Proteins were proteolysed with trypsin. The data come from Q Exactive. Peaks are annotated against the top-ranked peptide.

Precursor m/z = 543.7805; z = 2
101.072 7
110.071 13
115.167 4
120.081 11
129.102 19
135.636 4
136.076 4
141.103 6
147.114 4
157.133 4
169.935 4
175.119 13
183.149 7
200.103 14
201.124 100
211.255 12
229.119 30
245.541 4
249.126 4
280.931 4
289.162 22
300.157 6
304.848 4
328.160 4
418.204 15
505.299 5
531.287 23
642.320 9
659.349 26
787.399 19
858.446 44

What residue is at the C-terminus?
It is arginine (R).

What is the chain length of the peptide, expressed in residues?
Its length is 10 residues.

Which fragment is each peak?
175.119 -> y1 +R; 289.162 -> y3 +GG; 418.204 -> y4 +E; 531.287 -> y5 +I; 659.349 -> y6 +Q; 787.399 -> y7 +Q; 858.446 -> y8 +A; 229.119 -> b2 +DI; 300.157 -> b3 +A; 642.320 -> y6-NH3; 201.124 -> a2; 200.103 -> internal-AQ; 328.160 -> internal-AQQ; 101.072 -> Imm-Q

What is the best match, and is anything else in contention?
DIAQQIEGGR
Estimated confidence: 0.99

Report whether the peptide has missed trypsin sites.
Zero missed sites.

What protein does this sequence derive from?
HTH-type transcriptional regulator TreR (treR, P39796), residues 12 to 21.

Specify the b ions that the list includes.
b2 and b3.